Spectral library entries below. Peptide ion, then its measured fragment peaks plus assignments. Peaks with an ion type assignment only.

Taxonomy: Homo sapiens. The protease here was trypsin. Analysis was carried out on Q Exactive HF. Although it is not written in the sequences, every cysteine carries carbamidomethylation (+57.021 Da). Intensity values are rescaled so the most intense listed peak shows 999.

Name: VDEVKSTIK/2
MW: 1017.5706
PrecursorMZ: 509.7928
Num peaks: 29
102.056 81 immonium E
129.102 990 y1-H2O
130.087 646 y1-NH3
147.113 908 y1
187.108 613 a2
215.103 999 b2
217.082 150 int(DE-CO)
228.171 63 int(VK)
245.076 431 int(DE)
260.197 156 y2
338.222 70 y6²⁺
344.144 575 b3
361.244 78 y3
393.739 607 y7-H2O²⁺
402.742 148 y7²⁺
430.265 227 y4-H2O
443.214 64 b4
448.275 633 y4
451.254 65 y8-H2O²⁺
451.746 73 y8-NH3²⁺
460.257 881 y8²⁺
558.362 73 y5-H2O
576.370 630 y5
675.439 590 y6
741.371 87 b7-H2O
759.384 148 b7
804.484 574 y7
901.495 83 y8-H2O
919.511 836 y8
Assignment confidence: 99%

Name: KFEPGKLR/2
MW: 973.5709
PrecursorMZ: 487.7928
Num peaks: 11
120.081 240 immonium F
157.108 41 y1-H2O
175.119 289 y1
259.146 54 b2-NH3
276.168 47 b2
405.214 73 b3
479.277 73 precursor-NH3²⁺
553.341 71 y5-NH3
570.373 999 y5
699.417 400 y6
846.486 600 y7
Assignment confidence: 99%

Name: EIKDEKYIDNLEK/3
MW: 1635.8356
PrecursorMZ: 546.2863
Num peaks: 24
102.055 96 a1
129.102 999 y1-H2O
130.087 247 y1-NH3
136.076 517 immonium Y
147.113 212 y1
215.138 334 a2
230.076 97 int(DN)
243.132 25 b2
244.129 28 int(KD)
258.144 130 y2-H2O
276.153 93 y2
343.161 106 int(IDN)
373.170 36 int(KDE)
444.725 96 b7-H2O²⁺
468.247 204 b4-H2O
486.254 39 b4
501.264 44 b8-H2O²⁺
503.276 103 y4
540.276 28 precursor-H2O³⁺
597.285 43 b5-H2O
618.313 218 y5
725.373 34 b6-H2O
731.397 240 y6
894.448 130 y7
Assignment confidence: 99%